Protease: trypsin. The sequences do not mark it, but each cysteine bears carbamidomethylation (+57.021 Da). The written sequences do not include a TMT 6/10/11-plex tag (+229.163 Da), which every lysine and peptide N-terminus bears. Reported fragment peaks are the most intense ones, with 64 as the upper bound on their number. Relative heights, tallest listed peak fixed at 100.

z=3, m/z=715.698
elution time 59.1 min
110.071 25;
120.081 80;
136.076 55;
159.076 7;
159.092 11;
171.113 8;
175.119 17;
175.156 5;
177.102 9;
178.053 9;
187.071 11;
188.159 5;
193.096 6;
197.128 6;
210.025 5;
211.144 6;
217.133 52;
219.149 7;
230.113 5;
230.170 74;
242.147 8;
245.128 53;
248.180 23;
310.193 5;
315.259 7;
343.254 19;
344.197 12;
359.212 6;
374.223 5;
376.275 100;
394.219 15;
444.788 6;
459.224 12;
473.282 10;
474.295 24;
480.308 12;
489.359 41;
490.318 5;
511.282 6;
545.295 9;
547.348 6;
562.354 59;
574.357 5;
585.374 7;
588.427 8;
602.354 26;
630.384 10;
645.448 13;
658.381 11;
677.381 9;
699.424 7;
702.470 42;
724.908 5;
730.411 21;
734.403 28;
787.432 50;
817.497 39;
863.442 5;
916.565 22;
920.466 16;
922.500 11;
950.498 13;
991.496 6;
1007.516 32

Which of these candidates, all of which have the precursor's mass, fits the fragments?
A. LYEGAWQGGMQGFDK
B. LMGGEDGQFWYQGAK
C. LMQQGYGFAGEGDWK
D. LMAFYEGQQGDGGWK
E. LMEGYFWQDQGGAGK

Which one? C, LMQQGYGFAGEGDWK. Looking at matched b and y ions, we get 2 for A, 3 for B, 14 for C, 5 for D and 3 for E.

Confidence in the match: secure, 99%
Annotated peaks: 376.275 y_1 +K, 562.354 y_2 +W, 677.381 y_3 +D, 734.403 y_4 +G, 863.442 y_5 +E, 920.466 y_6 +G, 991.496 y_7 +A, 343.254 b_1 +L, 474.295 b_2 +M, 602.354 b_3 +Q, 730.411 b_4 +Q, 787.432 b_5 +G, 950.498 b_6 +Y, 1007.516 b_7 +G, 315.259 a_1, 574.357 a_3, 922.500 a_6, 159.076 int GE-CO, 187.071 int GE, 120.081 immonium F, 136.076 immonium Y, 159.092 immonium W, 230.170 tag ion